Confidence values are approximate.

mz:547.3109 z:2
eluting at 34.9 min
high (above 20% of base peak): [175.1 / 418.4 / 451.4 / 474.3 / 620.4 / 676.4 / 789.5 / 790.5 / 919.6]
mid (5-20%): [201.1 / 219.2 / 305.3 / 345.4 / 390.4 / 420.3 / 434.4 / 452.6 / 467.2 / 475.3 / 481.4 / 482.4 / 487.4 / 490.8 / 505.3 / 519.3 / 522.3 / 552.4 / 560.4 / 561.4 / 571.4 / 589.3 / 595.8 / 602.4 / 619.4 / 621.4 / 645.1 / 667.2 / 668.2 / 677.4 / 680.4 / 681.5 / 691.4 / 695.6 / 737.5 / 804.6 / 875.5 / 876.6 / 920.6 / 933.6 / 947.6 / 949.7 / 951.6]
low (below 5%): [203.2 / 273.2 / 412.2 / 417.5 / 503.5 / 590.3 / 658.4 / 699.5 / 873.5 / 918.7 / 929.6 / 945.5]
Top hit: [iTRAQ8plex]-ISDAIDR, probability 0.99
Monoisotopic mass: 1092.6082 Da
Precursor error: -0.9 ppm
Intensity explained: 52%
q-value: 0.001
Precursor neutral mass: 1092.607 Da
Order taken from the database: none
Ion assignments:
- y1, 175.1
- y2-NH3, 273.2
- a1, 390.4
- b1, 418.4
- y4, 474.3
- y4 M+1, 475.3
- b2-H2O, 487.4
- b2, 505.3
- y5-H2O, 571.4
- y5, 589.3
- y5 M+1, 590.3
- b3-H2O, 602.4
- b3, 620.4
- b3 M+1, 621.4
- y6-H2O, 658.4
- y6, 676.4
- y6 M+1, 677.4
- b4, 691.4
- b5, 804.6
- b6, 919.6
- b6 M+1, 920.6

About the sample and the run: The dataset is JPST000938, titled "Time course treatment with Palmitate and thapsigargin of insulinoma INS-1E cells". The sample comes from Rattus rattus. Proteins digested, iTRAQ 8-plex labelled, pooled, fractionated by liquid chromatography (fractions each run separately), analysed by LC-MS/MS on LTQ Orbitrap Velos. Sample conditions: material: INS-1E insulinoma cells; strain: INS-1E. Proteins were subjected to digestion with trypsin. Precursors were fragmented using CID; instrument: LTQ Orbitrap Velos. Fragment m/z values are accurate only to about 0.5.